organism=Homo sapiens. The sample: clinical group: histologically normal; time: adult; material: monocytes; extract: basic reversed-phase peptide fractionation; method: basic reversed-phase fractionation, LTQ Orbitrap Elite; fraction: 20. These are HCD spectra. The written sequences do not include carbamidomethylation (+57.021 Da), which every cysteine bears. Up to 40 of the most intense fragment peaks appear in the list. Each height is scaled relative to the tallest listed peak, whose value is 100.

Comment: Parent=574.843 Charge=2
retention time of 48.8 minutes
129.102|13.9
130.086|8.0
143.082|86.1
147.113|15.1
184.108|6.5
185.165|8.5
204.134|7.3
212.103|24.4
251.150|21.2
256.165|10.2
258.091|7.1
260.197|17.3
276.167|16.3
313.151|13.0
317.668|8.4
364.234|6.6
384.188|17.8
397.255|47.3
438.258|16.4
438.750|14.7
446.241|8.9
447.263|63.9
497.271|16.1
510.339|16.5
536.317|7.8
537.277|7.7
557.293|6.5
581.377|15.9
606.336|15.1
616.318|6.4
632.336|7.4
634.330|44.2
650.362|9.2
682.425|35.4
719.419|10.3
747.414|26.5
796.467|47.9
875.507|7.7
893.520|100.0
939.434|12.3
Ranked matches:
1. [Carbamyl]-VLPNTALHLK [secure]
Share of listed intensity explained: 80% | Source protein: Major vault protein (MVP, Q14764) | Position in protein: 115-124 | Protein's organism: Homo sapiens | Measured neutral mass: 1147.671 Da | Stretches of unproven order: none
Explained peaks: 129.10 (y1-H2O), 130.09 (y1-NH3), 143.08 (b1), 147.11 (y1), 184.11 (int PN-CO), 212.10 (int PN), 251.15 (int LH), 256.17 (b2), 260.20 (y2), 313.15 (int PNT), 364.23 (int LHL), 384.19 (int PNTA), 397.26 (y3), 438.26 (y8-H2O²⁺), 438.75 (y8-NH3²⁺), 447.26 (y8²⁺), 497.27 (int PNTAL), 510.34 (y4), 581.38 (y5), 634.33 (int PNTALH), 682.43 (y6), 796.47 (y7), 875.51 (y8-H2O), 893.52 (y8)